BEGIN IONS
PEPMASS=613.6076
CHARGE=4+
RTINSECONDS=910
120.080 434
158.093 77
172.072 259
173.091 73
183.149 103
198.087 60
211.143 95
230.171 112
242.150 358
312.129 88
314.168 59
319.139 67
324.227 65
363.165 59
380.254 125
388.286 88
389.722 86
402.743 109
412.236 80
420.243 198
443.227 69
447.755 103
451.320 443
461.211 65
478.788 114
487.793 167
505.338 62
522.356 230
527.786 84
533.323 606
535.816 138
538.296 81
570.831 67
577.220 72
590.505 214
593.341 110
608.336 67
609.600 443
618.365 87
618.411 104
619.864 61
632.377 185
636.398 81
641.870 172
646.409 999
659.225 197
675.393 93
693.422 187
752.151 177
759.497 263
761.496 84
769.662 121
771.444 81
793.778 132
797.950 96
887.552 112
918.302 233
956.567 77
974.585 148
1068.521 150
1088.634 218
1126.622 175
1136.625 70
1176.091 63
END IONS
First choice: (+304.21)-DIILQSNPLLEAFGNAK(+304.21) (confidence 99%)
Mods: a TMTpro tag on the N-terminus and a TMTpro tag on K17; Formula: C99[13C]14H185N23[15N]4O32; Calculated monoisotopic mass: 2450.4030 Da; Backbone bonds with an ion: 11 of 16; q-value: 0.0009; Observed mass: 2450.401 Da
What each peak is: 451.32 y1; 522.36 y2; 636.40 y3; 693.42 y4; 420.24 b1; 533.32 b2; 646.41 b3; 759.50 b4; 887.55 b5; 974.59 b6; 1088.63 b7; 412.24 y5-NH3²⁺; 447.76 y6-NH3²⁺; 1136.63 y8-NH3; 956.57 b6-H2O; 618.41 a3; 172.07 internal GN; 183.15 internal PL-CO; 211.14 internal PL; 242.15 internal LQ; 319.14 internal FGN; 324.23 internal PLL; 443.23 internal LQSN; 120.08 F immonium

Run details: This sample is of Homo sapiens origin. Conditions of this sample: run type: fraction series; material: spinal cord tissue; extract: high-pH reversed-phase peptide fraction; fraction: 25. The peptides come from proteins digested with trypsin. Measured on Orbitrap Astral (HCD).